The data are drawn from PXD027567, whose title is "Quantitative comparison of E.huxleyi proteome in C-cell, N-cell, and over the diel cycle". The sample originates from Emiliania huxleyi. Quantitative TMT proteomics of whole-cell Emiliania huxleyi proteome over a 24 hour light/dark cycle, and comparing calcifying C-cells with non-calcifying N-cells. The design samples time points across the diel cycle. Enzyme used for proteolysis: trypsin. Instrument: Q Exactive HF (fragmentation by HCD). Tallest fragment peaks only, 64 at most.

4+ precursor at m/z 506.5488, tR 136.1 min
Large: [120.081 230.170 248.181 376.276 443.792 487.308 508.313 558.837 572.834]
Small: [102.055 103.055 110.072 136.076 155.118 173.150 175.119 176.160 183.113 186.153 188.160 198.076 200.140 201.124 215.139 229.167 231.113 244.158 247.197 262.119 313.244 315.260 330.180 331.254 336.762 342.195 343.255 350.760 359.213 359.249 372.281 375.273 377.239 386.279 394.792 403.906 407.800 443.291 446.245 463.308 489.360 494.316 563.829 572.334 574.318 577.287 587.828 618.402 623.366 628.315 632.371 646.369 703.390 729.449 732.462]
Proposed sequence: (tmt)-LK(tmt)ADEEFNIEK(tmt), 99%
Chemical formula: C83[13C]12H154N17[15N]3O27
Calculated monoisotopic mass: 2022.1606 Da
Precursor error: +2.7 ppm
Cleavages seen: 9 of 10
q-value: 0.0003
Protein: V-type proton ATPase subunit E (EHUX00137_LOCUS45757, A0A7S3TX83)
Location: 50-60
Protein's organism: Emiliania huxleyi
Neutral mass: 2022.166 Da
Order not fixed by the main ion series: I9-E10
Peak identities: 376.28 (y1 +K(tmt)); 618.40 (y3 +IE); 343.26 (b1 +(tmt)-L); 350.76 (b2²⁺ +K(tmt)); 386.28 (b3²⁺ +A); 443.79 (b4²⁺ +D); 508.31 (b5²⁺ +E); 572.83 (b6²⁺ +E); 646.37 (b7²⁺ +F); 703.39 (b8²⁺ +N); 359.25 (y1-NH3); 487.31 (y2-H2O); 244.16 (y2-H2O²⁺); 563.83 (b6-H2O²⁺); 315.26 (a1); 262.12 (internal FN); 102.06 (imm E); 120.08 (imm F); 230.17 (intact tag)